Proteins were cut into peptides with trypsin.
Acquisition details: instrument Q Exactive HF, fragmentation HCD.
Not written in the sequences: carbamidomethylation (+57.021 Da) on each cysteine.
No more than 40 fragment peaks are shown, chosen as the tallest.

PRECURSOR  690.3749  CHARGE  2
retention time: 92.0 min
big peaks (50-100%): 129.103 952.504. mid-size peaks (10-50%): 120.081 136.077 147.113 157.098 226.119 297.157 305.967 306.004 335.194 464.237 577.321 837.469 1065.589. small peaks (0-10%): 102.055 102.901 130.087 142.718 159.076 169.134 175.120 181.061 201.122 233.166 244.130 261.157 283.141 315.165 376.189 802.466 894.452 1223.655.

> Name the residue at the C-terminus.
K, that is, lysine.

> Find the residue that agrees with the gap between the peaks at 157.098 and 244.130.
A gap of 87.032 fits serine (S), residue mass 87.032.

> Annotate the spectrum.
y1 147.113 | y3 335.194 | y4 464.237 | y5 577.321 | y7 837.469 | y8 952.504 | y9 1065.589 | y11 1223.655 | b2 157.098 | b3 244.130 | b4 315.165 | y1-NH3 130.087 | b3-H2O 226.119 | b4-H2O 297.157 | a2 129.103 | internal SA 159.076 | internal IDF 376.189 | E immonium 102.055 | F immonium 120.081

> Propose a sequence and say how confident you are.
GVSAIDFLLESTK
P(correct): 0.99

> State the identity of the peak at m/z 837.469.
That's y7 at m/z 837.469, in other words the last 7 residues (FLLESTK), charge 1+.

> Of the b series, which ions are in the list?
b2, b3 and b4.

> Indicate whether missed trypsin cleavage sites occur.
None.

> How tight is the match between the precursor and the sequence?
m/z calculated: 690.3745. Resulting error: +0.6 ppm.